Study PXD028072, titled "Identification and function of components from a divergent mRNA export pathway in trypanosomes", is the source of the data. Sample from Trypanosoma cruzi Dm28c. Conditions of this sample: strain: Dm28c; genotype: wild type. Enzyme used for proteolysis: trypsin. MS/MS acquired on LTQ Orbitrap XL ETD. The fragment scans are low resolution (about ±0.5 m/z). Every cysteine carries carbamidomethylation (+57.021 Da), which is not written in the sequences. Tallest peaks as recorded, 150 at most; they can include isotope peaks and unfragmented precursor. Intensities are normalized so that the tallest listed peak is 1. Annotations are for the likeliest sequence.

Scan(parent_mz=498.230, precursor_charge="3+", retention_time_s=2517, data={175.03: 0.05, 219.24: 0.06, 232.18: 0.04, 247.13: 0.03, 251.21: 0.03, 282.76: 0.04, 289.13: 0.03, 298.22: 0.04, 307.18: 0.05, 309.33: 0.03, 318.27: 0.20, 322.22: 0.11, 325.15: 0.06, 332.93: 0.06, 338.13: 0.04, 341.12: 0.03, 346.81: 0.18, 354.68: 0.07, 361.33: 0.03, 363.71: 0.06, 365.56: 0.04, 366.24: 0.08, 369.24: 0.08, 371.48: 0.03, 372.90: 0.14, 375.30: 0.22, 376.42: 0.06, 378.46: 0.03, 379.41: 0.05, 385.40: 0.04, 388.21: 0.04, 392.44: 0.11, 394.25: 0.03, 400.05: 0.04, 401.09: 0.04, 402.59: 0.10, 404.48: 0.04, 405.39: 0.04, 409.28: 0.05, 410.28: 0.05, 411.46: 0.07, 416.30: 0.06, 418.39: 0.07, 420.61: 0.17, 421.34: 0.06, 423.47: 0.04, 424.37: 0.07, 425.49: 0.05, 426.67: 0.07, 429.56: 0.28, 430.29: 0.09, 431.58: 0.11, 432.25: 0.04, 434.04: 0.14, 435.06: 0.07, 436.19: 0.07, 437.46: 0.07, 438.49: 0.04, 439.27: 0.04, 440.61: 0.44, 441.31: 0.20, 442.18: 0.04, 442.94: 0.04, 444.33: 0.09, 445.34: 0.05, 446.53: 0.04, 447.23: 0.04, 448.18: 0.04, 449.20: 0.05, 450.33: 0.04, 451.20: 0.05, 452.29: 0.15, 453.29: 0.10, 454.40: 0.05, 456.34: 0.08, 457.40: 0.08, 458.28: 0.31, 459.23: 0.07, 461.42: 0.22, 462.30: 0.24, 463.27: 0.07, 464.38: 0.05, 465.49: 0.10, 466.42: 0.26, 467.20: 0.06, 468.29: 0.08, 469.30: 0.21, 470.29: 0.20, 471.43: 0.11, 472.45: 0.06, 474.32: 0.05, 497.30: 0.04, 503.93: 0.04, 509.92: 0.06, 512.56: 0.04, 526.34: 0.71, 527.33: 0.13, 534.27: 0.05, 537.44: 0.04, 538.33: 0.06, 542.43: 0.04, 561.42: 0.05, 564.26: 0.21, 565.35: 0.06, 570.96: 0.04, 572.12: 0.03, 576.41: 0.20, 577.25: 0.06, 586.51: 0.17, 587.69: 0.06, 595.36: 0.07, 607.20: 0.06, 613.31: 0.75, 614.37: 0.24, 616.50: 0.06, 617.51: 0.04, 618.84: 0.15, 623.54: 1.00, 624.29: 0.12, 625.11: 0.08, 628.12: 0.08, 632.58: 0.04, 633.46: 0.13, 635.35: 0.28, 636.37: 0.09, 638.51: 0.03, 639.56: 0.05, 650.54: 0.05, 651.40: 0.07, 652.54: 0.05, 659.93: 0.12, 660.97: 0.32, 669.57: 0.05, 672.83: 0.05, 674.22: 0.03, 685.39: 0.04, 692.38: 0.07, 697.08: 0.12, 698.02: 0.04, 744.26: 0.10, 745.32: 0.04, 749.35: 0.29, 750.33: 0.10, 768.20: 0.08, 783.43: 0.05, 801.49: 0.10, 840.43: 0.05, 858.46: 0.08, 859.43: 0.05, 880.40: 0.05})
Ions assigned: 322.22: y_2, 469.30: y_3, 526.34: y_4, 613.31: y_5, 744.26: y_6, 372.90: y_6(2+), 801.49: y_7, 858.46: y_8, 465.49: y_9(2+), 628.12: y_14(2+), 564.26: b_7, 635.35: b_8, 692.38: b_9, 346.81: b_9(2+), 749.35: b_10, 880.40: b_11, 440.61: b_11(2+), 586.51: b_14(2+), 659.93: b_15(2+), 452.29: y_3-NH3, 318.27: b_8(2+) or b_3-H2O, 375.30: b_10(2+) or b_4-H2O, 527.33: y_4 iso1, 565.35: b_7 iso1, 614.37: y_5 iso1, 636.37: b_8 iso1, 745.32: y_6 iso1, 750.33: b_10 iso1, 859.43: y_8 iso1
Candidate: HTPGGGGAGGMSGFFR, 0.99
Modifications: none
Calculated monoisotopic mass: 1491.6677 Da
Bonds covered: 10 of 15
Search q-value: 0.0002
Protein: Glycerate kinase (TCDM_06036, V5AXK4)
Residues: 340-355
Organism: Trypanosoma cruzi
Residues the ladder does not order: H1-T2, P3-G7